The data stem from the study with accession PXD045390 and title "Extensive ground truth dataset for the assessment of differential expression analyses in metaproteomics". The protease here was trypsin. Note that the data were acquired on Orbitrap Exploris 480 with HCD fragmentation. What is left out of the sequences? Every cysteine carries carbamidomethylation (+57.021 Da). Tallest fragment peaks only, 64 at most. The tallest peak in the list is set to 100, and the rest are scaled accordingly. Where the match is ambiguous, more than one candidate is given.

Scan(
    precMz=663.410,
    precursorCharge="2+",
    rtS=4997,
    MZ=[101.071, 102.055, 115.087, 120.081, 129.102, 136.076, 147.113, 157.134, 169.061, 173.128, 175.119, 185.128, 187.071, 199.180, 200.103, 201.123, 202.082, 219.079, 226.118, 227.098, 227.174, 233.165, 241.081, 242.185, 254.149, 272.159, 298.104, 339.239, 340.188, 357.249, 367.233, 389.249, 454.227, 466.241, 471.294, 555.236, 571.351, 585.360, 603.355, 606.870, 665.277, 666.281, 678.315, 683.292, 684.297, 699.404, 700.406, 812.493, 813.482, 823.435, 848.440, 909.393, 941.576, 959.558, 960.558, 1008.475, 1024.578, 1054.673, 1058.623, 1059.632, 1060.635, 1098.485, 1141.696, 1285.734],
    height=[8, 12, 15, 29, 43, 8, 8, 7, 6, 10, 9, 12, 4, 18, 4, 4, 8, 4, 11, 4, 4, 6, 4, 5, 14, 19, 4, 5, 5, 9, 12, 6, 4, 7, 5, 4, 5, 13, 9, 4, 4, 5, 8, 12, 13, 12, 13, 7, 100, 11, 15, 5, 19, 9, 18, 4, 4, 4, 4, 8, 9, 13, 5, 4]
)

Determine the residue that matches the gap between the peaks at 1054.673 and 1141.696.
The separation is 87.023, consistent with serine (S) at residue mass 87.032.

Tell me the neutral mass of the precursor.
A neutral mass of 1324.805 Da follows from (m/z − 1.00728) × 2.

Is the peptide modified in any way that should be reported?
No, none.

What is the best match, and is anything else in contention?
LASIKPLVDLTR
Match confidence: near certain, 99%

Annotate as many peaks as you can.
157.134 -> a2 | 175.119 -> y1 | 185.128 -> b2 | 254.149 -> b3-H2O | 272.159 -> b3 | 339.239 -> IKP internal | 367.233 -> b4-H2O | 389.249 -> y3 | 471.294 -> y8^2 | 571.351 -> y10^2 | 603.355 -> y5 | 606.870 -> y11^2 | 699.404 -> y6-NH3 | 813.482 -> y7 | 941.576 -> y8 | 1054.673 -> y9 | 1141.696 -> y10
Looks chimeric with: EGEEKQPQVFINPEIVK, 3+, precursor 662.02. Ions: 147.113 -> y1 | 187.071 -> b2 | 585.360 -> y5 | 812.493 -> y7 | 959.558 -> y8 | 1058.623 -> y9